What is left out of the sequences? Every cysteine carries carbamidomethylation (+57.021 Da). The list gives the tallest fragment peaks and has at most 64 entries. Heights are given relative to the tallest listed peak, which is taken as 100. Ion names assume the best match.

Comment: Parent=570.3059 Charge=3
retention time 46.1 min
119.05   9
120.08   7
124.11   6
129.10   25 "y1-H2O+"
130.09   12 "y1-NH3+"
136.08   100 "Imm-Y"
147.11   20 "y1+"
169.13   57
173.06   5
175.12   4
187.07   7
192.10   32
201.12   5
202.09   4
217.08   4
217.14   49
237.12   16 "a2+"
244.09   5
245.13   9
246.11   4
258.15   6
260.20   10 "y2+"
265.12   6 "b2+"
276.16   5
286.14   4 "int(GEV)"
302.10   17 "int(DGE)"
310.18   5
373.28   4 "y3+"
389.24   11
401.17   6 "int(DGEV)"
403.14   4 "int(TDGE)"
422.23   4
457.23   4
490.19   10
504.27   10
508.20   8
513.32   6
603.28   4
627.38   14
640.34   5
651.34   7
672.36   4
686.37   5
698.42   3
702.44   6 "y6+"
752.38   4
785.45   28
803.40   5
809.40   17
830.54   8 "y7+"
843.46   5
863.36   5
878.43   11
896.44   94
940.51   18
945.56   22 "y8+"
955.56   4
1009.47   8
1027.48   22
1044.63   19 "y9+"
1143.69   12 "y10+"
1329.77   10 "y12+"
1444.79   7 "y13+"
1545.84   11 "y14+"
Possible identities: {"YTDGEVVDKESLILK": "confident, 99%"}
Modified residues: none | Formula: C76H125N17O27 | Mass error: +1.6 ppm | Intensity explained: 37% | Bonds covered: 11 of 14 | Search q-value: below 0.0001 | Measured neutral mass: 1707.896 Da | Stretches of unproven order: G4-E5, E10-L12
Further peaks fit a co-eluting peptide: IMSGTFDLEK, charge 2, m/z 570.79; its peaks: b2+ at 245.13; y2+ at 276.16; y3+ at 389.24; y4+ at 504.27; y5+ at 651.34; y6+ at 752.38; y7+ at 809.40; y8+ at 896.44; y9+ at 1027.48

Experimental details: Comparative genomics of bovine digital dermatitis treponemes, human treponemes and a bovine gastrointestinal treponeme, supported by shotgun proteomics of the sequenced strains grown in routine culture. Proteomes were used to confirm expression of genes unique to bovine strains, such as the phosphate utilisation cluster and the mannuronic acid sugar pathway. Enzyme used for proteolysis: trypsin. Instrument for these spectra: Q Exactive.